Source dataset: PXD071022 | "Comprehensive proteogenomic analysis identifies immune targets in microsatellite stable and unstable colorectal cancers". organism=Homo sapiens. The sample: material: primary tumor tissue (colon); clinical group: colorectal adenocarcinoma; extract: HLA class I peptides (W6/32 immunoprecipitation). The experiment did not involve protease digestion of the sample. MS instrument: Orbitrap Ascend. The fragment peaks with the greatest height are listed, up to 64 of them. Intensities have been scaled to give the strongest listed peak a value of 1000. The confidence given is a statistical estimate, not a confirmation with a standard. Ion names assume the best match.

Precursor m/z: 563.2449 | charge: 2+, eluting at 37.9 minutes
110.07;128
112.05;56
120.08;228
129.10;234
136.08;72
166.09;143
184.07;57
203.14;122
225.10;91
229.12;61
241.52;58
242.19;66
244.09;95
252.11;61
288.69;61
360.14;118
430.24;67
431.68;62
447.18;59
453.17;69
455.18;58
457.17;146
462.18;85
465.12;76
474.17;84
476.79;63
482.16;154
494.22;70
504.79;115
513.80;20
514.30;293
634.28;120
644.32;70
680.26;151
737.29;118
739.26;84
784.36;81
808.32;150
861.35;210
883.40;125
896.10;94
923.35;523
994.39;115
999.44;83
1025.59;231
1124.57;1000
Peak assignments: y2 +AL 203.14, b2 +NH 252.11, b4 +DD 482.16, b6 +PT 680.26, b7 +G 737.29, b8 +A 808.32, b9 +D 923.35, b9++ 462.18, b10 +A 994.39, b7-H2O++ 360.14, b9-H2O++ 453.17, int GAD 244.09, immonium H 110.07
Call: NHDDPTGADAL
Certainty: 99%
Modified residues: none
Monoisotopic mass: 1124.4734 Da
Precursor error: +1.6 ppm
Share of listed intensity explained: 30%
Cleavages seen: 7 of 10
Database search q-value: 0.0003
Source protein: Double-strand break repair protein MRE11 (MRE11, P49959)
Residues: 128-138
Organism: Homo sapiens
Residues whose order the peaks leave open: N1-H2, P5-T6